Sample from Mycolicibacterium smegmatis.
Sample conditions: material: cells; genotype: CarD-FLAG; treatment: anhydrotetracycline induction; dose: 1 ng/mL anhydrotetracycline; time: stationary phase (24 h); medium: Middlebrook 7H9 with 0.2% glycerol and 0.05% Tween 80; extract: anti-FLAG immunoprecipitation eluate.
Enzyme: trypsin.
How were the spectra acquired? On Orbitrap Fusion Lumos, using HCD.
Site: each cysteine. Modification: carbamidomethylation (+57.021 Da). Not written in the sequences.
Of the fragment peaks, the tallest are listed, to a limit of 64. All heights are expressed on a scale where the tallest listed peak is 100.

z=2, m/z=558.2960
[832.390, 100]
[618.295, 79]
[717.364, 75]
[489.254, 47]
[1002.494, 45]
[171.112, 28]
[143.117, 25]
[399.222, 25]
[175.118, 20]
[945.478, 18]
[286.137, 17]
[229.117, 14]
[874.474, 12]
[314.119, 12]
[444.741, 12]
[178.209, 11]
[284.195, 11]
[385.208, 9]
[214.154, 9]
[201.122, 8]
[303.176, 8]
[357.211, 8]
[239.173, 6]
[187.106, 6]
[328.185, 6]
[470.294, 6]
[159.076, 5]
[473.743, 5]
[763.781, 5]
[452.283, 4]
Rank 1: LGLDVEWQR (0.99)
Modified residues: none
Chemical formula: C50H78N14O15
Monoisotopic mass: 1114.5771 Da
Mass error: +0.3 ppm
Intensity explained: 84%
Bonds covered: 8 of 8
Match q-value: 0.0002
Annotated peaks:
175.118: y1 +R
303.176: y2 +Q
489.254: y3 +W
618.295: y4 +E
717.364: y5 +V
832.390: y6 +D
945.478: y7 +L
1002.494: y8 +G
171.112: b2 +LG
284.195: b3 +L
399.222: b4 +D
143.117: a2
201.122: int(LD-CO)
229.117: int(LD)
286.137: int(GLD)
328.185: int(LDV)
385.208: int(GLDV)